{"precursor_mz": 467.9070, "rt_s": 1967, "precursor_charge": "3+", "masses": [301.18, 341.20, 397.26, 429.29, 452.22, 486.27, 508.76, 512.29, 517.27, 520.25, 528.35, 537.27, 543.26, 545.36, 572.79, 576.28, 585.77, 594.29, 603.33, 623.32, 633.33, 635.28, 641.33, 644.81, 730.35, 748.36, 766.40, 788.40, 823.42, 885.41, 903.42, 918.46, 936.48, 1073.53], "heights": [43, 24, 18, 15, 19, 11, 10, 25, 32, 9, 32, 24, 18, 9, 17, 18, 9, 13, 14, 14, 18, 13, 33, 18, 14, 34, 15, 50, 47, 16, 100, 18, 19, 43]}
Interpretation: ITNGLDFEDKLH, confident
Modifications: none
Chemical formula: C62H96N16O21
Monoisotopic mass: 1400.6936 Da
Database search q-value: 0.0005
Measured neutral mass: 1400.699 Da
Cleavage: one end was not made by the enzyme
Residues whose order the peaks leave open: K10-H12
Peak labels:
ion	m/z
y3	397.26
y4	512.29
y5	641.33
y6	788.40
y7	903.42
y7++	452.22
y8++	508.76
y9	1073.53
y9++	537.27
y10++	594.29
y11++	644.81
y5-H2O	623.32
y7-H2O	885.41
y10-NH3++	585.77
a3	301.18
int FEDK	520.25

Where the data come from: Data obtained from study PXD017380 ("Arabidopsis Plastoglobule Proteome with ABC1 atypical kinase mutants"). Species of origin: Arabidopsis thaliana. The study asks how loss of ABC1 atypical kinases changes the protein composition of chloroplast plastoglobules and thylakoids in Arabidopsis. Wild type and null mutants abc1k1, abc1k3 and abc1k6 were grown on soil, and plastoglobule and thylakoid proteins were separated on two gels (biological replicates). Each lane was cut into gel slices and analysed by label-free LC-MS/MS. The sample: strain: Col-0; time: 2.5 weeks growth; medium: soil, 16 hour photoperiod. The proteins had been digested by trypsin. MS used: Q Exactive.